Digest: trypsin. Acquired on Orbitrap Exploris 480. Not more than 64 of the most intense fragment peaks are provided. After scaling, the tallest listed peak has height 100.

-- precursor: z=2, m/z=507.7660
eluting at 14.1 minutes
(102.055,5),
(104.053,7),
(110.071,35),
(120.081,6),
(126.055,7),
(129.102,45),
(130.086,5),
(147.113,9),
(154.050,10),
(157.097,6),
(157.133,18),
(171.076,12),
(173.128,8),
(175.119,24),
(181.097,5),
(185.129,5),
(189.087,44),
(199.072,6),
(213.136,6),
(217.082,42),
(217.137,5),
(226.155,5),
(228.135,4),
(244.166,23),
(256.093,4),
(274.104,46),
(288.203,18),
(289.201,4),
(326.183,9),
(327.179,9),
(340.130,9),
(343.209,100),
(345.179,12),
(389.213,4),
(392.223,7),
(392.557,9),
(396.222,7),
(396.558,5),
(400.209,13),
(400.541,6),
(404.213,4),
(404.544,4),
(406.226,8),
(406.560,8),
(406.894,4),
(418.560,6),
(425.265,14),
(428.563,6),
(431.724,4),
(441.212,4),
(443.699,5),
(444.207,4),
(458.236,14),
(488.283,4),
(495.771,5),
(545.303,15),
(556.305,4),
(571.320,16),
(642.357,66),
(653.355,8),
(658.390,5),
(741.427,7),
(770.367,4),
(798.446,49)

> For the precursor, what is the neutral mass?
Take the m/z, subtract 1.00728, multiply what remains by 2, and you get 1013.517 Da.

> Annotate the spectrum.
175.119 -> y1 | 343.209 -> y3 | 458.236 -> y4 | 571.320 -> y5 | 642.357 -> y6 | 741.427 -> y7 | 798.446 -> y8 | 217.082 -> b2 | 274.104 -> b3 | 444.207 -> b5 | 326.183 -> y3-NH3 | 441.212 -> y4-NH3 | 199.072 -> b2-H2O | 256.093 -> b3-H2O | 189.087 -> a2 | 129.102 -> int(GV-CO) | 157.097 -> int(GV) | 157.133 -> int(AI-CO) | 185.129 -> int(AI) | 228.135 -> int(GVA) | 102.055 -> imm(E)

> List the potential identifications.
SEGVAIDPAR
Conf.: 99%